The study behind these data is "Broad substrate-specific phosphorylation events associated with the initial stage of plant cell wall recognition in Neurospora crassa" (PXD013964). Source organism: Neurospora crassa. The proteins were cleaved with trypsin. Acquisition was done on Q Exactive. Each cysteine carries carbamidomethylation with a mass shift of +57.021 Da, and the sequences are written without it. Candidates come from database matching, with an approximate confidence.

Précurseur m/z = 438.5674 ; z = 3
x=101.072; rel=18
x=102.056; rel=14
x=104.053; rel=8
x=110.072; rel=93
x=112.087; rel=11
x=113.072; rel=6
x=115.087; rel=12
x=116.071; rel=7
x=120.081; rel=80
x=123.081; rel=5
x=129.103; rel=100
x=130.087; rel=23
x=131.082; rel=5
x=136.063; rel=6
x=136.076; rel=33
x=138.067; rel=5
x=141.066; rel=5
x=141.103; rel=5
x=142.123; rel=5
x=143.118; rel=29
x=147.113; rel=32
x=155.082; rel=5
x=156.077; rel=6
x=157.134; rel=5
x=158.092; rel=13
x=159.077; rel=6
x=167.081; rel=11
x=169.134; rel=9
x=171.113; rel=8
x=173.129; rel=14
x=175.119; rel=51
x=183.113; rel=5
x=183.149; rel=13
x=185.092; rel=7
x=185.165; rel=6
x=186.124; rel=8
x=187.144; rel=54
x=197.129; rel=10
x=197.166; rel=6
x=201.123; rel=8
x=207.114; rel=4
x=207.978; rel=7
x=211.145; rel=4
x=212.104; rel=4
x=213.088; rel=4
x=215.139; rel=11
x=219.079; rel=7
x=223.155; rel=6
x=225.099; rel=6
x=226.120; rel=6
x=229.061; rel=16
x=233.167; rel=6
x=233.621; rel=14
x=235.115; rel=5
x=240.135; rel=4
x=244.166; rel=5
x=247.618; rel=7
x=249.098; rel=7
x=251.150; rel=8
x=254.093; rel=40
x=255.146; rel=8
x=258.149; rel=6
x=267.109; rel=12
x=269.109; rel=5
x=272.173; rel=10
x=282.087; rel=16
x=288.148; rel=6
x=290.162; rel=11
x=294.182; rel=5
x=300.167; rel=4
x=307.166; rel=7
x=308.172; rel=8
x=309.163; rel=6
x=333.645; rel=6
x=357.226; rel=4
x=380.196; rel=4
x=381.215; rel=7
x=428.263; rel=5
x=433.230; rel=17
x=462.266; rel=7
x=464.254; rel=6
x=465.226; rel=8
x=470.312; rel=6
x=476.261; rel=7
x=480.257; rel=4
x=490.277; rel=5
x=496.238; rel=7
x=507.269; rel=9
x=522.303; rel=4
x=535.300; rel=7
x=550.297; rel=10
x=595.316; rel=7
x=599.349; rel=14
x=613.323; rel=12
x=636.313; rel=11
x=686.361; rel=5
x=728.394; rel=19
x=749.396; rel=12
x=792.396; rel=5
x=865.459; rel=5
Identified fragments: 175.119: y1+; 792.396: y6+; 465.226: y7++; 215.139: b2+; 522.303: b5+; 158.092: y1-NH3+; 357.226: y3-CH4SO+; 470.312: y4-CH4SO+; 599.349: y5-CH4SO+; 728.394: y6-CH4SO+; 433.230: y7-CH4SO++; 197.129: b2-H2O+; 187.144: a2+; 244.166: a3+; 308.172: internal GIH; 380.196: internal IHE; 102.056: immonium E; 104.053: immonium M; 110.072: immonium H; 112.087: immonium R-NH3
Proposed peptides:
* TLGIHEELVM[+15.9949]R [highly likely]
Matched intensity: 29%; Bonds covered: 4 of 10; Organism: Neurospora crassa; Measured neutral mass: 1312.680 Da